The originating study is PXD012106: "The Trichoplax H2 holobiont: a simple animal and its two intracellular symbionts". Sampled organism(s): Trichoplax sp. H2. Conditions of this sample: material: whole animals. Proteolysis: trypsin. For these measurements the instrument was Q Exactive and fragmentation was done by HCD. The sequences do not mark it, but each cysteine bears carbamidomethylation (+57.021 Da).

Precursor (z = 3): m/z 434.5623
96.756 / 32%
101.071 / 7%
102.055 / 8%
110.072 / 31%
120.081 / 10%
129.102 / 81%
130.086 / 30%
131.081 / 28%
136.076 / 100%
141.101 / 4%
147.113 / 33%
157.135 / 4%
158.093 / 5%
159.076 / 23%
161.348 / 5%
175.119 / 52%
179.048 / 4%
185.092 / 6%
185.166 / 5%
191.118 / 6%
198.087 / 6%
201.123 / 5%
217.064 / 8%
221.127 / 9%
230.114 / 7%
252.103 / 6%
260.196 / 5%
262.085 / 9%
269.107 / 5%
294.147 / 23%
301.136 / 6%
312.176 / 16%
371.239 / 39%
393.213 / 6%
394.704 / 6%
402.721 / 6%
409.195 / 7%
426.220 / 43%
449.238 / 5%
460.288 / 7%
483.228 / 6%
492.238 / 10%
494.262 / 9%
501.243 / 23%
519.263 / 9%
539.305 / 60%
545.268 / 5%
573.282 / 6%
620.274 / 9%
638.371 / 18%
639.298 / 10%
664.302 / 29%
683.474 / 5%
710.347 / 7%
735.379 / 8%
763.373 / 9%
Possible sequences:
1. DRGATYVINHR | 0.99
Modifications: none
Chemical formula: C55H88N20O17
Monoisotopic mass: 1300.6636 Da
Error: +1.1 ppm
Cleavages seen: 6 of 10
Order not fixed by the main ion series: D1-T5
Assignments: y1 at 175.119, y2 at 312.176, y3 at 426.220, y4 at 539.305, y5 at 638.371, b5 at 501.243, b6 at 664.302, b7 at 763.373, y1-NH3 at 158.093, y3-NH3 at 409.195, b5-H2O at 483.228, a7 at 735.379, internal-GAT at 230.114, H immonium at 110.072, Y immonium at 136.076